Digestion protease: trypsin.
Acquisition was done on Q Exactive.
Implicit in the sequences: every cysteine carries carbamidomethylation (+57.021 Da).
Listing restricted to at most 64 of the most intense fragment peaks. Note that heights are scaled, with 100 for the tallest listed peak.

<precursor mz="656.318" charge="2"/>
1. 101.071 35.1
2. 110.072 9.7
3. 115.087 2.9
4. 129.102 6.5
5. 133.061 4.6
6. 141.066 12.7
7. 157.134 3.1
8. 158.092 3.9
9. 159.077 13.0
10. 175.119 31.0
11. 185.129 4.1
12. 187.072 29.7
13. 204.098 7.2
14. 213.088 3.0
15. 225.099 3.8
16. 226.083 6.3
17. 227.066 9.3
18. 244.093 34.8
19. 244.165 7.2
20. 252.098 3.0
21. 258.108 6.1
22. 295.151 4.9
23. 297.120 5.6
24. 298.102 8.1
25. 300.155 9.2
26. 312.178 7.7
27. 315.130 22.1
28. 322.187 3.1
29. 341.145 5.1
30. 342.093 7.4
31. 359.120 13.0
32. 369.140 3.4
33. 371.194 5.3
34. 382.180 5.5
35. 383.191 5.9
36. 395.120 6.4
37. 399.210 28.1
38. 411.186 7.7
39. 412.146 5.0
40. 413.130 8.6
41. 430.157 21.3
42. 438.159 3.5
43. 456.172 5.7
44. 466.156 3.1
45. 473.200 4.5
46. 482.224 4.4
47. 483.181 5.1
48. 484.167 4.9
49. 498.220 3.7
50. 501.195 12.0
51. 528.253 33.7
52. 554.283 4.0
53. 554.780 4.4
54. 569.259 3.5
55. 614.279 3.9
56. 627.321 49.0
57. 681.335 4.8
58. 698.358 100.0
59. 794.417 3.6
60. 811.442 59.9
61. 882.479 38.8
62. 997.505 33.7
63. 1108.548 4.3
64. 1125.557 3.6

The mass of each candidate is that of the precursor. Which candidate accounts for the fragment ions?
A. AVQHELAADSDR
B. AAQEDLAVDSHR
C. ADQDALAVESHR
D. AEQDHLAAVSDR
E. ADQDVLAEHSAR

ADQDALAVESHR, choice C.

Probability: 99%
Ions assigned: 101.071 is imm(Q); 110.072 is imm(H); 157.134 is AL-CO internal; 158.092 is y1-NH3; 159.077 is a2; 175.119 is y1; 185.129 is AL internal; 187.072 is b2; 225.099 is SH internal; 244.093 is DQ internal; 295.151 is y2-NH3; 297.120 is b3-H2O; 298.102 is b3-NH3; 300.155 is DAL internal; 312.178 is y2; 315.130 is b3; 359.120 is DQD internal; 371.194 is DALA internal; 382.180 is y3-NH3; 399.210 is y3; 412.146 is b4-H2O; 413.130 is b4-NH3; 430.157 is b4; 473.200 is a5; 483.181 is b5-H2O; 484.167 is b5-NH3; 501.195 is b5; 528.253 is y4; 554.283 is y10-H2O++; 554.780 is y10-H2O++ isotope; 569.259 is b11++; 614.279 is b6; 627.321 is y5; 681.335 is y6-NH3; 698.358 is y6; 794.417 is y7-NH3; 811.442 is y7; 882.479 is y8; 997.505 is y9; 1108.548 is y10-NH3; 1125.557 is y10